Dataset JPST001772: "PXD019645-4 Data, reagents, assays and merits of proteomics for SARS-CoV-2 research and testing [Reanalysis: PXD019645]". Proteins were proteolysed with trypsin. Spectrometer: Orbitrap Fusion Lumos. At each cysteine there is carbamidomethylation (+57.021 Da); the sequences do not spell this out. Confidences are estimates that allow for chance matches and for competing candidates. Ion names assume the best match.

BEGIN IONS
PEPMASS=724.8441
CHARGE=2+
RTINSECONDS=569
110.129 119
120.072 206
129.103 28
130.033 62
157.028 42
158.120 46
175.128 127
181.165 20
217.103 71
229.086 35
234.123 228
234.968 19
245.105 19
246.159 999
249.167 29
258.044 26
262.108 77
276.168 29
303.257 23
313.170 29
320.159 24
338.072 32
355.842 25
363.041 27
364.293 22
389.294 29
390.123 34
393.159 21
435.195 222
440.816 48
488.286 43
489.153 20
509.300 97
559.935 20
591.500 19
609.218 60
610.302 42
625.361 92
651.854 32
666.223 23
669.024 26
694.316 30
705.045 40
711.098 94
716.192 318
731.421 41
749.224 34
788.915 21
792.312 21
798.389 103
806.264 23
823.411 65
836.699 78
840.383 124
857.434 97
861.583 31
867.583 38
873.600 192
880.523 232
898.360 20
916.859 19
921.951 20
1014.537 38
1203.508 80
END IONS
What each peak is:
246.159 y2
320.159 b2
435.195 b3
694.316 b5-NH3
840.383 b6
1203.508 b9
Candidate: RYDYLEFTDAR
Est. probability: 90%
Modifications: none; Formula: C65H93N17O21; Mass error: +0.3 ppm; Bond coverage: 4 of 10; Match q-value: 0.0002; Residues the ladder does not order: R1-Y2, Y4-E6, F7-D9, A10-R11